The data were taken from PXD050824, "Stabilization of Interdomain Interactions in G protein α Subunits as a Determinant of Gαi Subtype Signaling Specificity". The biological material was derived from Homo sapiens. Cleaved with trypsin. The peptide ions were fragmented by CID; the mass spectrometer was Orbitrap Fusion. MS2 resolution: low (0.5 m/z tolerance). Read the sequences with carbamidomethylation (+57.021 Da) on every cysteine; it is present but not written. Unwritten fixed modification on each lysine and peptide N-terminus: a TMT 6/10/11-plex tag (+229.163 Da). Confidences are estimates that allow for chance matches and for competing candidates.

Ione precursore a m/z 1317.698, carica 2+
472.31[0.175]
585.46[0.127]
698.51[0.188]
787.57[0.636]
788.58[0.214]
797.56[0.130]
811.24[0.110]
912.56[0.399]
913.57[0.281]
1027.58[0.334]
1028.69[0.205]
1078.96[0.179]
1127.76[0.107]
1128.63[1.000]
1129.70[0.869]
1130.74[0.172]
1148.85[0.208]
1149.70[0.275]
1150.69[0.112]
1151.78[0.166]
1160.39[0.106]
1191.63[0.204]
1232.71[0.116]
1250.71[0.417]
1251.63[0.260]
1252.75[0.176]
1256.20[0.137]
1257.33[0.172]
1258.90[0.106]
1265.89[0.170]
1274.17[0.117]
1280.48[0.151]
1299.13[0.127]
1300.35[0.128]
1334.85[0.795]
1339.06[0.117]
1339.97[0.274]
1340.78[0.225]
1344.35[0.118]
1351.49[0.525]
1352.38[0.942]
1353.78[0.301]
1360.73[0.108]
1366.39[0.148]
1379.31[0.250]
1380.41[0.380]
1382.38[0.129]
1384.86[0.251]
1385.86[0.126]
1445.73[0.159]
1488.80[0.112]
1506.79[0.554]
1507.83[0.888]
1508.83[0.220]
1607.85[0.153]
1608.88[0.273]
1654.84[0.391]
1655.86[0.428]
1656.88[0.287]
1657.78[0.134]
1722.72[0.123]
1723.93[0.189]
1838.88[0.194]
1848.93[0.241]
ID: EIILVDDYSNDPEDGALLGK [good]
Modifications: only the fixed ones | Calculated mass: 2633.3842 Da | Cleavages seen: 8 of 19 | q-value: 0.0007 | Organism: Homo sapiens | Neutral mass: 2633.381 Da
Annotated peaks: 787.57 = y6+; 1128.63 = y9+; 1607.85 = y13+; 1722.72 = y14+; 472.31 = b2+; 585.46 = b3+; 698.51 = b4+; 797.56 = b5+; 912.56 = b6+; 1027.58 = b7+; 1506.79 = b11+; 1488.80 = b11-H2O+; 788.58 = y6+ 13C; 913.57 = b6+ 13C; 1028.69 = b7+ 13C; 1129.70 = y9+ 13C